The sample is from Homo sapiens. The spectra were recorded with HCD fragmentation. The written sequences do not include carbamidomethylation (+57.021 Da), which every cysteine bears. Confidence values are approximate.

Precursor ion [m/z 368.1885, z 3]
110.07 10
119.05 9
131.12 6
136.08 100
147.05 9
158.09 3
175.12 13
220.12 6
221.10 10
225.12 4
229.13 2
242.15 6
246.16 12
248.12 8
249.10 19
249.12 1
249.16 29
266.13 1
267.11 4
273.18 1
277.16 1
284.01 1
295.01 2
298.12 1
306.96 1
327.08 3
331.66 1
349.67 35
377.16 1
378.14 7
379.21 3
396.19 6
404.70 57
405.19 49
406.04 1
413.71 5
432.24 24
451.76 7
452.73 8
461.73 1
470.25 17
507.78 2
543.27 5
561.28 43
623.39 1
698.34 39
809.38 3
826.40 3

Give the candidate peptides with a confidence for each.
YIQHEWAR
ID confidence: very high

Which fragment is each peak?
mz,ion
175.12,y1
246.16,y2
432.24,y3
561.28,y4
698.34,y5
349.67,y5(2+)
826.40,y6
413.71,y6(2+)
470.25,y7(2+)
277.16,b2
158.09,y1-NH3
229.13,y2-NH3
543.27,y4-H2O
809.38,y6-NH3
404.70,y6-H2O(2+)
405.19,y6-NH3(2+)
461.73,y7-NH3(2+)
249.16,a2
242.15,int. IQ
249.10,int. HE-H2O
266.13,int. QH
267.11,int. HE
379.21,int. IQH
110.07,imm(H)
136.08,imm(Y)

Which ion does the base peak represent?
m/z 136.08 is assigned as imm(Y), that is, the immonium ion of tyrosine.

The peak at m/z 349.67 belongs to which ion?
m/z 349.67 is y5(2+): the last 5 residues (HEWAR), charge 2+.

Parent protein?
Striatin-3 (STRN3, Q13033), residues 71 to 78.

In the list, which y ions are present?
y1, y2, y3, y4, y5, y6 and y7.